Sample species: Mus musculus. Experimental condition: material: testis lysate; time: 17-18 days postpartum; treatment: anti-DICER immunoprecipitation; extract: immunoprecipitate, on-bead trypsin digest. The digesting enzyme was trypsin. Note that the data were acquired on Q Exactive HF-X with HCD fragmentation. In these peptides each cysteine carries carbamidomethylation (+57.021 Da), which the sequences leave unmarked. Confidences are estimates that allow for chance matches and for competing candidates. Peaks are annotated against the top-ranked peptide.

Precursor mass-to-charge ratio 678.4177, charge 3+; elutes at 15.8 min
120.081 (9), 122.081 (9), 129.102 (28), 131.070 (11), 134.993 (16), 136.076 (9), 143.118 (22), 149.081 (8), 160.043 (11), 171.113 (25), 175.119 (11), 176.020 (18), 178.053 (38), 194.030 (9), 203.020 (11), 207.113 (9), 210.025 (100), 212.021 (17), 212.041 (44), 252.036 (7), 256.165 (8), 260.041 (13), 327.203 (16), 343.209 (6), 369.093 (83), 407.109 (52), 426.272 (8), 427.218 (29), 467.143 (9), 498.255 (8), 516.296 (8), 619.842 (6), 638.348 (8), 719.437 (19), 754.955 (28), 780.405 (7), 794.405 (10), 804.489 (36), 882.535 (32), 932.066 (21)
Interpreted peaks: y16^2 at 804.489, y18^2 at 882.535, y15^2 at 754.955, b2 at 171.113, a2 at 143.118, y19^2 at 932.066, y14^2 at 719.437, b4 at 327.203, y1 at 175.119, VVG internal at 256.165, b5 at 426.272
Call: AVVGVVAGGGRIDKPILKAGR
Certainty: highly likely
Mods: none
Formula: C90H161N29O24
Theoretical neutral mass: 2032.2269 Da
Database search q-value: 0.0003
Source protein: Large ribosomal subunit protein uL2 (Rpl8, P62918)
Stretches of unproven order: A1-V2, G8-G20